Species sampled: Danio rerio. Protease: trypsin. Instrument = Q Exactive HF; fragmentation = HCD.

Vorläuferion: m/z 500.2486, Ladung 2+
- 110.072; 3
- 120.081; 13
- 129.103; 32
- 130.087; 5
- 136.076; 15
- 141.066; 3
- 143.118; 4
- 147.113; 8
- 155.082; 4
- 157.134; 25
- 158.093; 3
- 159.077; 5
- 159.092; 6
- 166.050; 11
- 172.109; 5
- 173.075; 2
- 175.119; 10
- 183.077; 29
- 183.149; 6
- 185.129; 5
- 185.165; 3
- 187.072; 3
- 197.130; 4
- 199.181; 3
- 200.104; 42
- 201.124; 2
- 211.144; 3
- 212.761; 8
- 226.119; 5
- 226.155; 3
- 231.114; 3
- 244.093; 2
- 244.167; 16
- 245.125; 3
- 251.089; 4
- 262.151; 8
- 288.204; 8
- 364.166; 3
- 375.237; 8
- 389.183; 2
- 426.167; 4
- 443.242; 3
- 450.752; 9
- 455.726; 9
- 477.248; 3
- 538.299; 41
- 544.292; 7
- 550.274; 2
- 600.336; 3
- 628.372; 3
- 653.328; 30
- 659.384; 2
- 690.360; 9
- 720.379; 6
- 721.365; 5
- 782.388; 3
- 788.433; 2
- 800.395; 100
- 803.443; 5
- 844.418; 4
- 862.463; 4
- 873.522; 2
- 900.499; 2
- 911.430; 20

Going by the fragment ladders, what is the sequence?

The neutral mass is 998.483 Da for the 2+ precursor at m/z 500.2486.

y-ion series, C-terminus onward, starting at 19.018 (water plus a proton):
y1 175.119: +156.101 = R
y2 262.151: +87.032 = S
y3 375.237: +113.086 = L/I
y4 538.299: +163.062 = Y
y5 653.328: +115.029 = D
y6 800.395: +147.067 = F
Between the last y ion and the whole peptide (MH+): 199.09 = a gap consistent with A + Q

The steps fix <gap 199.09>FDYLSR, where a mass stands for residues that they leave open. L = Leu or Ile.

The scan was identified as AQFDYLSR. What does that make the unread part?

Gap 199.09 -> AQ (199.096)
Total: 998.482 Da calculated, 998.483 Da from the precursor.

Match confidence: near certain, 99%
Fragment annotation: 120.081 = imm F | 136.076 = imm Y | 158.093 = y1-NH3 | 172.109 = a2 | 175.119 = y1 | 183.077 = b2-NH3 | 200.104 = b2 | 201.124 = internal LS | 245.125 = y2-NH3 | 262.151 = y2 | 375.237 = y3 | 426.167 = internal FDY | 455.726 = y7-H2O 2+ | 538.299 = y4 | 653.328 = y5 | 782.388 = y6-H2O | 800.395 = y6 | 911.430 = y7-NH3